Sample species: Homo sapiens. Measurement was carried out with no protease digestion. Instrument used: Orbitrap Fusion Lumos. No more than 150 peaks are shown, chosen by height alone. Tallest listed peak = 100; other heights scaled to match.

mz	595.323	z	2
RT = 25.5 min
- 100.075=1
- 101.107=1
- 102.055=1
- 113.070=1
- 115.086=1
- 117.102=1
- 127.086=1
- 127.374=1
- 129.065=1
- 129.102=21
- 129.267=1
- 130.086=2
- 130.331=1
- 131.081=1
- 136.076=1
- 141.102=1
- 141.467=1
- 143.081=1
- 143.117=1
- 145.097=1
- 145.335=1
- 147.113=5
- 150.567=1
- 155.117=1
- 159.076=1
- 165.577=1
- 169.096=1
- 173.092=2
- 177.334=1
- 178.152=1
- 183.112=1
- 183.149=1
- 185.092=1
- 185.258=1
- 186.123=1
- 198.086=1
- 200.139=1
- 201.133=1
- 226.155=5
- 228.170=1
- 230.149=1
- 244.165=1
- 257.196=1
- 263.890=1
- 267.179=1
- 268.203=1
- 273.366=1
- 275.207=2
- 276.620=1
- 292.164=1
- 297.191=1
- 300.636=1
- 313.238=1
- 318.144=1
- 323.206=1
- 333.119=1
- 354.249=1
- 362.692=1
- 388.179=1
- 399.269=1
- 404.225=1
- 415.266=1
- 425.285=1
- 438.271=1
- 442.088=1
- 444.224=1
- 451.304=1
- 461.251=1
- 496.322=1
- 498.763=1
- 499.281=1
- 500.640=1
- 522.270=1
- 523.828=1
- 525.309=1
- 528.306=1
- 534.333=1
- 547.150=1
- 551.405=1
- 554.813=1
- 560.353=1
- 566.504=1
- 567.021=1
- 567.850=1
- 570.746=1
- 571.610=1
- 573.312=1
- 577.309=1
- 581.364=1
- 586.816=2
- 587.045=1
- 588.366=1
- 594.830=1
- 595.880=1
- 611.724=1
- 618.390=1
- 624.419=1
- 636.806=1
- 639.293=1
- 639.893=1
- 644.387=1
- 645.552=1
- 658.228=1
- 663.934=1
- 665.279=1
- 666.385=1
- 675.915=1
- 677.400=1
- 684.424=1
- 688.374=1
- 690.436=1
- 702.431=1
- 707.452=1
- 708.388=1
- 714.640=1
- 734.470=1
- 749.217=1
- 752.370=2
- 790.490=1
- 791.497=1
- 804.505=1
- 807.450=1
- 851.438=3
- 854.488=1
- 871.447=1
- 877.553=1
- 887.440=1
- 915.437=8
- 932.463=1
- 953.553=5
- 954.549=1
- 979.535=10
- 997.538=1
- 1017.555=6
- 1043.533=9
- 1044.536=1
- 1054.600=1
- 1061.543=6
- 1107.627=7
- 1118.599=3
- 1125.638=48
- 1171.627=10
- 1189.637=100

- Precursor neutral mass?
  1188.631 Da, the result of (m/z minus 1.00728) times 2.

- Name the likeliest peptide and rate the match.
  1. ATYM(ox)RIYKK	near certain, 99%

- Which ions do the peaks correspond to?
  147.113 y1+ +K | 275.207 y2+ +K | 438.271 y3+ +Y | 707.452 y5+ +RI | 854.488 y6+ +M(ox) | 1017.555 y7+ +Y | 1118.599 y8+ +T | 173.092 b2+ +AT | 639.293 b5+ +YM(ox)R | 752.370 b6+ +I | 915.437 b7+ +Y | 1043.533 b8+ +K | 522.270 b8++ | 129.102 y1-H2O+ | 130.086 y1-NH3+ | 257.196 y2-H2O+ | 534.333 y4-NH3+ | 790.490 y6-CH4SO+ | 953.553 y7-CH4SO+ | 1054.600 y8-CH4SO+ | 318.144 b3-H2O+ | 688.374 b6-CH4SO+ | 851.438 b7-CH4SO+ | 979.535 b8-CH4SO+ | 145.097 a2+ | 887.440 a7+ | 1189.637 parent+ | 101.107 imm. K | 136.076 imm. Y | 791.497 y6-CH4SO+ 13C | 954.549 y7-CH4SO+ 13C | 1044.536 b8+ 13C

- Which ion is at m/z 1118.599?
  The peak at m/z 1118.599 is y8+: the last 8 residues (TYMRIYKK), charge 1+.

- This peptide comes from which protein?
  Large ribosomal subunit protein eL21 (RPL21, P46778), residues 28 to 36.

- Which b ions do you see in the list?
  b2, b5, b6, b7 and b8.